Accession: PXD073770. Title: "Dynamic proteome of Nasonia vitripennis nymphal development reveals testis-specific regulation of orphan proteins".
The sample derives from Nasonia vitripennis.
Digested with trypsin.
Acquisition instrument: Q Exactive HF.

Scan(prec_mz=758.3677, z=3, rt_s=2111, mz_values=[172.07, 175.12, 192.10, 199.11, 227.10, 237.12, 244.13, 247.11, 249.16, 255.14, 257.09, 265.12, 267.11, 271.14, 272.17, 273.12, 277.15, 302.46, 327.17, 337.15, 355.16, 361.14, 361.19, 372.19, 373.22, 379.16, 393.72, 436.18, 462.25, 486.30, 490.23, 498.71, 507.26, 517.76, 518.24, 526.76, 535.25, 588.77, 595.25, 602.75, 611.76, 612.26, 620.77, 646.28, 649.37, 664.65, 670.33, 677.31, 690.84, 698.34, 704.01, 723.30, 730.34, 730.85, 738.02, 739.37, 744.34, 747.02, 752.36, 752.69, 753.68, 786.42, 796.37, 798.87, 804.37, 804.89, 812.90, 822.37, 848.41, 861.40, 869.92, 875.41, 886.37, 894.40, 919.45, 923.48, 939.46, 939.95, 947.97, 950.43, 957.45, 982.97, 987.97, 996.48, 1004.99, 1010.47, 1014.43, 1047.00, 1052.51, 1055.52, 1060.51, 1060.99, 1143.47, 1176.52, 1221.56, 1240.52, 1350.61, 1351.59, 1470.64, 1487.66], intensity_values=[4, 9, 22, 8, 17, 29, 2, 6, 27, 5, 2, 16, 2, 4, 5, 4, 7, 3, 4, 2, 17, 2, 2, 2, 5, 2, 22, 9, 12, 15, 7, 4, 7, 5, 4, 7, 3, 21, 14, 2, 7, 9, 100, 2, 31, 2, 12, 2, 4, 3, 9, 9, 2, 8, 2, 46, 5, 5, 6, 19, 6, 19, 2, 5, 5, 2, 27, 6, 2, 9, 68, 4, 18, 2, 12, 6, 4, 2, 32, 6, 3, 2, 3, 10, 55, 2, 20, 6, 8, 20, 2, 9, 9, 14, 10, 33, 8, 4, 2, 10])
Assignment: YTNGVNFPGRDEHHYITPR 0.99
Formula: C101H145N31O30
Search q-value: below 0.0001
Taxon: Nasonia vitripennis
Matched peaks:
y14 2+: 869.92
y17 2+: 1004.99
y12 2+: 739.37
y16 2+: 947.97
y5: 649.37
a2: 237.12
y13 2+: 812.90
y6 2+: 393.72
y18 2+: 1055.52
precursor-NH3 3+: 752.69
y6: 786.42
b2: 265.12
y4: 486.30
y17 3+: 670.33
y15 2+: 919.45
y7 2+: 462.25
y17-NH3 2+: 996.48
b13: 1487.66
b11: 1221.56
y1: 175.12
b4: 436.18
y14-NH3 2+: 861.40
y18 3+: 704.01
y12-NH3 2+: 730.85
int. TP: 199.11
b12: 1350.61
a5: 507.26
y7: 923.48
y18-NH3 2+: 1047.00
precursor-H2O 3+: 752.36
b2-H2O: 247.11
b9: 950.43
y3: 373.22
y8-H2O 2+: 517.76
b13 2+: 744.34
y2: 272.17
y2-NH3: 255.14
y16-NH3 2+: 939.46
int. NGV: 271.14
y11 2+: 690.84
int. NG: 172.07
int. TNG: 273.12
b5: 535.25
int. EH: 267.11
int. TNGV: 372.19
b3: 379.16
b13-NH3: 1470.64
b15 2+: 894.40
int. VNF: 361.19
b7: 796.37
Another precursor seems to contribute: YLPEQYQSM(ox)ADR/2 at m/z 758.84, with b2 277.15, y5 595.25, y6 723.30, y7 886.37, y8 1014.43, y9 1143.47, y10 1240.52